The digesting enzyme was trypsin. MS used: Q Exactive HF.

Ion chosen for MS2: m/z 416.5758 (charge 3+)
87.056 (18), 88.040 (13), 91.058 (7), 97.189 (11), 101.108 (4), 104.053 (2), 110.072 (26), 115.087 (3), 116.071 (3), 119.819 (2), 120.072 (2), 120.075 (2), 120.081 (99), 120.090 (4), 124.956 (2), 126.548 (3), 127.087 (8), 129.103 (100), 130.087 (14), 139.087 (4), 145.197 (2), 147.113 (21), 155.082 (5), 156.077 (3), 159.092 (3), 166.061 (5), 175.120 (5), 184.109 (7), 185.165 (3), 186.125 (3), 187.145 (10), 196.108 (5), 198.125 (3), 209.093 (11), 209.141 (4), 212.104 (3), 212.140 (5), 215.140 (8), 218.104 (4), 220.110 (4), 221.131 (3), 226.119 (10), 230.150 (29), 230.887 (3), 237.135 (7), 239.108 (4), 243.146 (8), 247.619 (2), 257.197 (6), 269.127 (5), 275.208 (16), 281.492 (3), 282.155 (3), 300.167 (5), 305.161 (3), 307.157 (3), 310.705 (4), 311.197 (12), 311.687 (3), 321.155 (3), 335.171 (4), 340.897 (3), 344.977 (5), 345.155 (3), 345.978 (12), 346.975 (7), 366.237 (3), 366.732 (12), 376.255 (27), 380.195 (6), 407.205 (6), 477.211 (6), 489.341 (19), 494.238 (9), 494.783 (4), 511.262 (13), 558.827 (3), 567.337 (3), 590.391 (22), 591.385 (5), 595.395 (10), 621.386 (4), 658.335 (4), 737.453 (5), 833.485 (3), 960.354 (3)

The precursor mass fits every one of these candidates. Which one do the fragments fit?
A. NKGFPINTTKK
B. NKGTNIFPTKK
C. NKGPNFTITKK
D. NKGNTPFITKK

Candidate C: NKGPNFTITKK. Count of matched b and y ions: 6 for A, 6 for B, 12 for C and 8 for D.

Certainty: very strong, 99%
Marked peaks: 87.056 -> a1; 101.108 -> imm(K); 120.081 -> imm(F); 127.087 -> int GP-CO; 129.103 -> y1-H2O; 130.087 -> y1-NH3; 147.113 -> y1; 155.082 -> int GP; 184.109 -> int PN-CO; 186.125 -> int KG; 187.145 -> int TI-CO; 212.104 -> int PN; 212.140 -> int TK-H2O; 215.140 -> int TI; 226.119 -> b2-NH3; 230.150 -> int TK; 243.146 -> b2; 247.619 -> b5-NH3^2; 257.197 -> y2-H2O; 269.127 -> int GPN; 275.208 -> y2; 282.155 -> b3-H2O; 300.167 -> b3; 321.155 -> b6-NH3^2; 376.255 -> y3; 380.195 -> b7^2; 489.341 -> y4; 494.238 -> b5-NH3; 494.783 -> y9-NH3^2; 511.262 -> b5; 558.827 -> y10-NH3^2; 567.337 -> y10^2; 590.391 -> y5; 658.335 -> b6; 737.453 -> y6; 833.485 -> y7-H2O